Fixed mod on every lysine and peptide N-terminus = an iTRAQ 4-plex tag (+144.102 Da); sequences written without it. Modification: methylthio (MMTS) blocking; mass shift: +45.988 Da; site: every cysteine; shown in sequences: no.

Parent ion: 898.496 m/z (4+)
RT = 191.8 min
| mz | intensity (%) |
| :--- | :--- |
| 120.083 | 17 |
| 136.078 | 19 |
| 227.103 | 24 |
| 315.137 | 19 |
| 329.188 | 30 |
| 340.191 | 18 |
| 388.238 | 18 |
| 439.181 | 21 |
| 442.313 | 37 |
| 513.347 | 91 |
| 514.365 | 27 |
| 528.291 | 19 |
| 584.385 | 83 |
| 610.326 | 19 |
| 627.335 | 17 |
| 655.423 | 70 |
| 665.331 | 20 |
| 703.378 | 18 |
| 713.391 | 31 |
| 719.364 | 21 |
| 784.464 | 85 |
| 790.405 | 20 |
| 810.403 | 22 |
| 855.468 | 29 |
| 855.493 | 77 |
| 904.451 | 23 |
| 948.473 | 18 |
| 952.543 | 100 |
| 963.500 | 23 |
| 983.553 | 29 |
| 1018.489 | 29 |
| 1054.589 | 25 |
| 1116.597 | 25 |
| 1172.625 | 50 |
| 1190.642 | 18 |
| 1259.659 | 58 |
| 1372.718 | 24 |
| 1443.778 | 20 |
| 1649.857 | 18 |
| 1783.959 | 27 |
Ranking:
1) LLAAAAEAQAAGADLLLTPELALSGYPPEDLLLR, probability 0.90
Share of listed intensity explained: 65% | Bond coverage: 14 of 33 | Protein: Glutamine-dependent NAD(+) synthetase (nadE, A0A2W1KJD1) | Protein positions: 22-55 | Neutral mass: 3589.955 Da
What each peak is: 514.365 [y_4], 952.543 [y_8], 1172.625 [y_10], 1259.659 [y_11], 1372.718 [y_12], 1443.778 [y_13], 442.313 [b_3], 513.347 [b_4], 584.385 [b_5], 655.423 [b_6], 784.464 [b_7], 855.493 [b_8], 983.553 [b_9], 1054.589 [b_10], 713.391 [y_13-H2O(2+)], 227.103 [int(PE)], 439.181 [int(PPED)], 136.078 [imm(Y)]

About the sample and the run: Organism(s): Acidithiobacillus ferrooxidans ATCC 53993. The sample: strain: ATCC 53993; material: cells; itraq mix: control (114), adapted to 100 mM CdSO4 (115), 60 min shock in 75 mM CdSO4 (116). Protein digestion was performed with trypsin. Source instrument: TripleTOF 5600.